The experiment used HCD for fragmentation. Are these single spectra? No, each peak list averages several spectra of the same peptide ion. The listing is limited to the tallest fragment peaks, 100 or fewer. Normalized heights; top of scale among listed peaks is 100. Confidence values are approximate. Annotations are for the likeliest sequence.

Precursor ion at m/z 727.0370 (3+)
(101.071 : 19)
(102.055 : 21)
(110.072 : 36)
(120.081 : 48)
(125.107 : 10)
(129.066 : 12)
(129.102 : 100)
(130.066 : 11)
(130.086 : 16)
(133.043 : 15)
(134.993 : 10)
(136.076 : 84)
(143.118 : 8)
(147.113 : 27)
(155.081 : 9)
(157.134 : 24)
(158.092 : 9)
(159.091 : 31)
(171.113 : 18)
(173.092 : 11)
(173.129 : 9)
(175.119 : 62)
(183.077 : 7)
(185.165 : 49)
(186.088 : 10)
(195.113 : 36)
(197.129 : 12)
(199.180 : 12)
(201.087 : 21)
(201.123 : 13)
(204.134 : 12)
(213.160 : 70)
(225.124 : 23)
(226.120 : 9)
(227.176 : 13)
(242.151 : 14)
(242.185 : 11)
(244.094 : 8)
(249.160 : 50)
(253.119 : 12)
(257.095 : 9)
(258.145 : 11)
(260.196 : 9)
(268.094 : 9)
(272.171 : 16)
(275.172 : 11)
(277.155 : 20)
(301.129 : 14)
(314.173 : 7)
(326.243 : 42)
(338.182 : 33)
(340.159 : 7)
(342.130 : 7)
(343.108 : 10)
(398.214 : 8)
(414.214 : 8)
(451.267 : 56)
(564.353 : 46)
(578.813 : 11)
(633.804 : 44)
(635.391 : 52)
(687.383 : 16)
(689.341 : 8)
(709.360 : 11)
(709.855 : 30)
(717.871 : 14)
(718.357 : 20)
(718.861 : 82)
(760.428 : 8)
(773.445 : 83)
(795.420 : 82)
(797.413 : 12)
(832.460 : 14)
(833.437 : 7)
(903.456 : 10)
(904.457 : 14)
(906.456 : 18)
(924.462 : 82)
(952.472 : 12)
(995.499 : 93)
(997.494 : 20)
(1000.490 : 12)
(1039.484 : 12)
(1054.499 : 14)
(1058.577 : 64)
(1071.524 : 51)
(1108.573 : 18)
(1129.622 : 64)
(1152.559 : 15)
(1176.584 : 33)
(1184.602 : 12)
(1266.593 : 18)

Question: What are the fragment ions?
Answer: y1 at 175.12; y2 at 338.18; y3 at 451.27; y4 at 564.35; y5 at 635.39; y6 at 795.42; y6++ at 398.21; y7 at 924.46; y8 at 995.50; y9 at 1108.57; y18+++ at 689.34; b2 at 242.19; b9 at 1000.49; b10 at 1071.52; b11 at 1184.60; y1-NH3 at 158.09; y7-H2O at 906.46; b10-NH3 at 1054.50; int GGA at 186.09; int GAL at 242.15; int LAE at 314.17; immonium Q at 101.07; immonium E at 102.06; immonium C(cam) at 133.04; immonium Y at 136.08; immonium W at 159.09

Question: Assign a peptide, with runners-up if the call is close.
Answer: IKTWQDNGGALAEC[+57.0215]AILYR
Reliability: 0.99